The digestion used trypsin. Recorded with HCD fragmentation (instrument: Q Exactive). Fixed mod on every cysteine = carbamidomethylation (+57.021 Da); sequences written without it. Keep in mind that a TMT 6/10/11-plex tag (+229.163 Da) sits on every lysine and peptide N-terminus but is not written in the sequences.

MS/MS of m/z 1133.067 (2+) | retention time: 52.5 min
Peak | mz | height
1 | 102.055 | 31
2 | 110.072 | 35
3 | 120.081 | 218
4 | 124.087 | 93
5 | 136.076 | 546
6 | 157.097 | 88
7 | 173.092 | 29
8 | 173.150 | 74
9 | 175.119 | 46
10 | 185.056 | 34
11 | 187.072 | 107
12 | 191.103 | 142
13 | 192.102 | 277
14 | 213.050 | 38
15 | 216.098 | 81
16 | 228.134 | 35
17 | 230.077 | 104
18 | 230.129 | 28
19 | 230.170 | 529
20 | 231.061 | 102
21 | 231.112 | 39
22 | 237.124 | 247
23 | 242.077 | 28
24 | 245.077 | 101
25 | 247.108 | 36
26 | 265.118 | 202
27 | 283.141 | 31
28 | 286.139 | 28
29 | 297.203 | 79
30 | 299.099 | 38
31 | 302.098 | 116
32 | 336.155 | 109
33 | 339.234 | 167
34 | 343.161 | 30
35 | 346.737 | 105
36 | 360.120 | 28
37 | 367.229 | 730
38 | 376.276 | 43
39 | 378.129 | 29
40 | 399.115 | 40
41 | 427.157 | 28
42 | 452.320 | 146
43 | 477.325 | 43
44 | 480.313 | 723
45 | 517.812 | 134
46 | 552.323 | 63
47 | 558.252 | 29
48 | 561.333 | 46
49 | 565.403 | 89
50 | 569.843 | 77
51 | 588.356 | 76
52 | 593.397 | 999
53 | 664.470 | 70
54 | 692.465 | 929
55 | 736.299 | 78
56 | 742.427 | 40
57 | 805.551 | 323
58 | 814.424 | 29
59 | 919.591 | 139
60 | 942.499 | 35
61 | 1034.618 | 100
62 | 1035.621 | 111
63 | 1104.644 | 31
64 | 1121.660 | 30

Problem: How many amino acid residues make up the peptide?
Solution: Residue count: 18.

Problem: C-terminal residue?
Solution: The residue is alanine (A).

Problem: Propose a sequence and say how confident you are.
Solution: HILVINDSQFDDEGVYTA [99%]

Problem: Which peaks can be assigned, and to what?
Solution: 593.397: b3, 692.465: b4, 367.229: b1, 480.313: b2, 136.076: immonium Y, 230.170: intact tag, 805.551: b5, 237.124: YT-CO internal, 120.081: immonium F, 265.118: YT internal, 339.234: a1, 452.320: a2, 191.103: y2, 919.591: b6, 302.098: DEG internal, 1035.621: b7 13C, 336.155: y3-H2O, 187.072: EG internal, 230.077: ND internal, 231.061: DD internal, 245.077: DE internal, 1034.618: b7, 565.403: a3, 157.097: GV internal, 216.098: SQ internal, 664.470: a4, 247.108: YT-H2O internal, 110.072: immonium H, 228.134: IN internal, 102.055: immonium E, 1121.660: b8, 343.161: IND internal, 378.129: FDD internal, 173.092: y2-H2O, 286.139: EGV internal

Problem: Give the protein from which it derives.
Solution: Titin (Ttn, A2ASS6), residues 13328 to 13345.

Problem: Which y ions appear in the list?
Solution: y2.

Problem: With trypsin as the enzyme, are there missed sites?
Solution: None were missed.